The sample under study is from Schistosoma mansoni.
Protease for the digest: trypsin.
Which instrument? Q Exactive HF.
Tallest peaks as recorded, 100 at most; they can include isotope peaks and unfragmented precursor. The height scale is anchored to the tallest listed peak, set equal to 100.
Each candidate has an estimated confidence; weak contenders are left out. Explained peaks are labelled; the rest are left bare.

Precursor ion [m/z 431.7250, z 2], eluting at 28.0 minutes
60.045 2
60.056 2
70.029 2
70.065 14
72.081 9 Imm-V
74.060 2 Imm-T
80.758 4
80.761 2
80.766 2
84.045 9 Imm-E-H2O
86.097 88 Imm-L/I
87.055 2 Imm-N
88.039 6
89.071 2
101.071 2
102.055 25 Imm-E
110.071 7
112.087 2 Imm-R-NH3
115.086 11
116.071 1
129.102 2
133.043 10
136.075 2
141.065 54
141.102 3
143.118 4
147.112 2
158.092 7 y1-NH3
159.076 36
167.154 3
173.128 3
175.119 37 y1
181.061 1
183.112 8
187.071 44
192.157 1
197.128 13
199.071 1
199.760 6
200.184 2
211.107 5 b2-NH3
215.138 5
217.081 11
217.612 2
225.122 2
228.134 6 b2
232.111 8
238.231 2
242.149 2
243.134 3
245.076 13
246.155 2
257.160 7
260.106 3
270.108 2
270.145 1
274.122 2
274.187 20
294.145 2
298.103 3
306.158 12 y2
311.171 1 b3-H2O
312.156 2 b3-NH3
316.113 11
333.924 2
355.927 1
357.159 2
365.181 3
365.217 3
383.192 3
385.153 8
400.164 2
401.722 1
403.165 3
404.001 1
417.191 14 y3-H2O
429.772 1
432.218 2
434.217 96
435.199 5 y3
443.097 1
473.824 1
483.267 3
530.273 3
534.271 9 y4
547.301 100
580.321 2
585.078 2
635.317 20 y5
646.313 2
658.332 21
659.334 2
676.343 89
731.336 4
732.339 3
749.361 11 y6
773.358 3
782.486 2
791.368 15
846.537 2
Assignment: LNTVEMR
How sure: 99%
Theoretical neutral mass: 861.4378 Da; Mass error: -2.8 ppm; Cleavages seen: 6 of 6; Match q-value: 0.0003; Protein match: Ribosomal protein L15 (G4LYP0); Position in protein: 195-201; Protein's organism: Schistosoma mansoni; Measured neutral mass: 861.435 Da; Order not shown by the fragments: none
Another precursor seems to contribute: ADELC(+57.02)VR (2+, m/z 431.71): b2 187.071, y2 274.187, b3 316.113, y3 434.217, y4 547.301, y5 676.343, y6 791.368